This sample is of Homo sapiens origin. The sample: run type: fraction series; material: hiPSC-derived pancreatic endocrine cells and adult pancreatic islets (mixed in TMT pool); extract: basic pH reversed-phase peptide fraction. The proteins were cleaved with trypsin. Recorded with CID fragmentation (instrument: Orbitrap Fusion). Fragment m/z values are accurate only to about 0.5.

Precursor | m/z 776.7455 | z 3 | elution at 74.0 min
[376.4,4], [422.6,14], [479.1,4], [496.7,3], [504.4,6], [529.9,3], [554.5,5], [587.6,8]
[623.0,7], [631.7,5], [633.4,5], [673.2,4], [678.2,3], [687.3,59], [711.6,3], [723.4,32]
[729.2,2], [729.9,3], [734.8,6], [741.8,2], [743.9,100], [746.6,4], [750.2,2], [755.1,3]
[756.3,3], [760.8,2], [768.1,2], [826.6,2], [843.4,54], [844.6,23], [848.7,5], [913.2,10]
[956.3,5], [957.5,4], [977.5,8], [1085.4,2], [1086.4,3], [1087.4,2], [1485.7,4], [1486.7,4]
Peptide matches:
1) [TMT6plex]-HSQSM[Oxidation]IEDAQLPLEQK[TMT6plex], almost certain, 99%
PTMs: a TMT 6/10/11-plex tag on the N-terminus, oxidation on M5 and a TMT 6/10/11-plex tag on K16
From protein: Ras GTPase-activating-like protein IQGAP2 (IQGAP2, Q13576)
Protein's organism: Homo sapiens
Precursor neutral mass: 2327.215 Da
Peak annotations:
[376.4,4] "y1", [422.6,14] "y5(2+)", [479.1,4] "y6(2+)", [496.7,3] "?", [504.4,6] "y2", [529.9,3] "b7(2+)", [554.5,5] "?", [587.6,8] "b8(2+)"
[623.0,7] "b9(2+)", [631.7,5] "?", [633.4,5] "y3", [673.2,4] "?", [678.2,3] "?", [687.3,59] "b10(2+)", [711.6,3] "?", [723.4,32] "?"
[729.2,2] "?", [729.9,3] "?", [734.8,6] "?", [741.8,2] "?", [743.9,100] "?", [746.6,4] "y4", [750.2,2] "?", [755.1,3] "?"
[756.3,3] "?", [760.8,2] "?", [768.1,2] "?", [826.6,2] "?", [843.4,54] "y5", [844.6,23] "?", [848.7,5] "b13(2+)", [913.2,10] "b14(2+)"
[956.3,5] "?", [957.5,4] "?", [977.5,8] "b15(2+)", [1085.4,2] "?", [1086.4,3] "?", [1087.4,2] "?", [1485.7,4] "b11", [1486.7,4] "b11 isotope"